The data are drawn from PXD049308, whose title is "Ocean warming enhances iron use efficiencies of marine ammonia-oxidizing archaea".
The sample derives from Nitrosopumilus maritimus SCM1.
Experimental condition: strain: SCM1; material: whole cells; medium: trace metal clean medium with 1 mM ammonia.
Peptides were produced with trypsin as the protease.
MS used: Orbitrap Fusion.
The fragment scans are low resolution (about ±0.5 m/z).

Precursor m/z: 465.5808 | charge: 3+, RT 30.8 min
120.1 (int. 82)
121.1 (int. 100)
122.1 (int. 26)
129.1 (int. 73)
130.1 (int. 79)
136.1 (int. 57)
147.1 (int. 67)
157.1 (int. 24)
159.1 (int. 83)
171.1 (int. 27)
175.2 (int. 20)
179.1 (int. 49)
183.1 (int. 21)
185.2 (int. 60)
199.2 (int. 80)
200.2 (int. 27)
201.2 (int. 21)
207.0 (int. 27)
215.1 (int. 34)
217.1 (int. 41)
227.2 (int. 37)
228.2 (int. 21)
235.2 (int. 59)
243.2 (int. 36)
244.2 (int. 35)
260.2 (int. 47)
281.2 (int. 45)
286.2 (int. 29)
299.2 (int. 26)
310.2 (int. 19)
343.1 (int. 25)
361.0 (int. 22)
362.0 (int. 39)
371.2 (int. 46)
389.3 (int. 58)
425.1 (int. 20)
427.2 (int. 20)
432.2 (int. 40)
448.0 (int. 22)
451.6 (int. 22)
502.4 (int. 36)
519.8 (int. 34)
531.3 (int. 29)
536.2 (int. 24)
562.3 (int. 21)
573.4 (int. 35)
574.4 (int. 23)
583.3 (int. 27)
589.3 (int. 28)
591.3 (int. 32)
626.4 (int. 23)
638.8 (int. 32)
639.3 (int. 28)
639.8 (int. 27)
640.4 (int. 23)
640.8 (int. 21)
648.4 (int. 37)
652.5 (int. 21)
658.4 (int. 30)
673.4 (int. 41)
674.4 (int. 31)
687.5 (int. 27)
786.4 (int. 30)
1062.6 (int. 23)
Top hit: VPHMGWNALEIK
Posterior probability: 99%
Lower-ranked matches: none close
Error: +2.1 ppm; Intensity explained: 24%; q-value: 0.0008; Taxon: Nitrosopumilus maritimus; Neutral mass: 1393.721 Da
Peak annotations:
imm. W	159.1
y1-18	129.1
y1	147.1
y3	389.3
b2-18	179.1
y2	260.2
y11^2	648.4
y4	502.4
y5	573.4
y9^2	531.3
y11-18^2	639.3
y6	687.5